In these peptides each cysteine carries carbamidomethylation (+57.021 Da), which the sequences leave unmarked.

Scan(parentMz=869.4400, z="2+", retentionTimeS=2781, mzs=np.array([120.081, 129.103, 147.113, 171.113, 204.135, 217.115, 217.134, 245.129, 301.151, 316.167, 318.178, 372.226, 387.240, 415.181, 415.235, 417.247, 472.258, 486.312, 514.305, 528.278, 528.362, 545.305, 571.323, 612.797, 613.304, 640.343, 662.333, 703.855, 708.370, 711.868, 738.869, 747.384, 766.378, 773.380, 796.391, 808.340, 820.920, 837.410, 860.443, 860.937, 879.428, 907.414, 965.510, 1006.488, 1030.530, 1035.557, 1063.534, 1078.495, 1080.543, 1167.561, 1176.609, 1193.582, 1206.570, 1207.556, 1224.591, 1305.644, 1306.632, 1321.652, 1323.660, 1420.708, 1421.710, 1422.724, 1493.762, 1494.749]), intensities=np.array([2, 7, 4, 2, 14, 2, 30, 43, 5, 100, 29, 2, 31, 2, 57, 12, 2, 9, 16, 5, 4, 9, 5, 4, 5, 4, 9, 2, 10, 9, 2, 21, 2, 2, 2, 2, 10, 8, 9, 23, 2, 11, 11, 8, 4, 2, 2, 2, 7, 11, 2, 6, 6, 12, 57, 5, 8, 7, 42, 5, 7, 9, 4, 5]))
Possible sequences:
1. PFAVVGSDKEYQVNGK [0.90]
Mods: none; Elemental formula: C78H120N20O25; Theoretical neutral mass: 1736.8733 Da; Mass error: -4.5 ppm; Organism: Homo sapiens; Order not shown by the fragments: none
Annotated peaks: 316.167 -> b3; 1224.591 -> y11; 415.235 -> b4; 245.129 -> b2; 1323.660 -> y12; 387.240 -> a4; 217.134 -> a2; 318.178 -> y3; 860.937 -> parent-17^2; 747.384 -> y14^2; 514.305 -> b5; 204.135 -> y2; 417.247 -> y4; 1207.556 -> y11-17; 1167.561 -> y10; 965.510 -> y8; 708.370 -> y6; 820.920 -> y15^2; 662.333 -> y12^2; 860.443 -> parent-18^2; 486.312 -> a5; 711.868 -> y13^2; 1422.724 -> y13; 545.305 -> y5; 837.410 -> y7; 1306.632 -> y12-17; 1321.652 -> b12; 129.103 -> y1-18; 1080.543 -> y9; 1421.710 -> b13 isotope; 1193.582 -> b11; 1206.570 -> y11-18; 301.151 -> y3-17; 571.323 -> b6; 1420.708 -> b13; 613.304 -> y11^2 isotope; 1305.644 -> y12-18; 528.278 -> y5-17; 147.113 -> y1; 612.797 -> y11^2; 640.343 -> b7-18; 1030.530 -> b10; 1493.762 -> y14; 120.081 -> immonium F; 773.380 -> b8; 796.391 -> b15^2; 738.869 -> y14-17^2; 171.113 -> AV internal

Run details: The origin of the sample is Homo sapiens. The spectra were recorded with HCD fragmentation.